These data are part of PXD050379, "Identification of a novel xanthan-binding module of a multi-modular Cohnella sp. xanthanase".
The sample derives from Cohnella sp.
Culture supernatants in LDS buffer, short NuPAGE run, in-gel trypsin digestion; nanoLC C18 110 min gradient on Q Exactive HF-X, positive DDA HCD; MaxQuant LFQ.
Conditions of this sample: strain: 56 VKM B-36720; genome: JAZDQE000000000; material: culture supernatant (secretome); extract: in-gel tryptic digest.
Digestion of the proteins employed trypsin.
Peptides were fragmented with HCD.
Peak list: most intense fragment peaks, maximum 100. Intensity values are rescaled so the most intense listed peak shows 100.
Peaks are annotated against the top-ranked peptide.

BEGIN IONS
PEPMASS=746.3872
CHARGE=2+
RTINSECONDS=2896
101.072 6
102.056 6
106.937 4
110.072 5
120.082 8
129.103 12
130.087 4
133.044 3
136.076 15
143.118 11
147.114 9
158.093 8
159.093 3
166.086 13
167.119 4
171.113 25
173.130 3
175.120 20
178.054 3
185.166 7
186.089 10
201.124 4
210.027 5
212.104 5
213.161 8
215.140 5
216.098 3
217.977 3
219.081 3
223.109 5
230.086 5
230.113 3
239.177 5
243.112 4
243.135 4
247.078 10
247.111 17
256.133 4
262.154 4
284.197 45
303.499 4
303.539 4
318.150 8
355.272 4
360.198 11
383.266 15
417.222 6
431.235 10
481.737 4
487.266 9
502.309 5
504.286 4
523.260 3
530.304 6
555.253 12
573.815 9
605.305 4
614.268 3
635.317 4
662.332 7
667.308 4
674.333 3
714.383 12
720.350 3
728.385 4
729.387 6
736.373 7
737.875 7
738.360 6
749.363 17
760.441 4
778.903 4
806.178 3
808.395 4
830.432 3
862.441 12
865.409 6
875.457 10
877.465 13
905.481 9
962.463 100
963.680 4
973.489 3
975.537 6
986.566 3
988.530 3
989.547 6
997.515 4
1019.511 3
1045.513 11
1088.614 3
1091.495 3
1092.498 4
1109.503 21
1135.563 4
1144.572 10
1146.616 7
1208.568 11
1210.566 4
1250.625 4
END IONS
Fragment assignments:
102.06  immonium E
143.12  a2
158.09  y1-NH3
171.11  b2
175.12  y1
284.20  b3
355.27  a4
360.20  int IVM(ox)
383.27  b4
481.74  y8++
502.31  a5
504.29  y4
530.30  b5
555.25  y9++
635.32  y5
714.38  precursor-CH4SO++
736.37  y6
737.88  precursor-NH3++
865.41  y7
962.46  y8
1091.50  y9-H2O
1092.50  y9-H2O isotope
1109.50  y9
1144.57  y10-CH4SO
1208.57  y10
Proposed sequence: AVIVM(ox)PETMSLER
Match probability: 0.99
Calculated mass: 1490.7473 Da
Share of listed intensity explained: 45%
Backbone bonds with an ion: 9 of 12
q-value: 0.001
Measured neutral mass: 1490.760 Da
Residues whose order the peaks leave open: A1-V2, S10-E12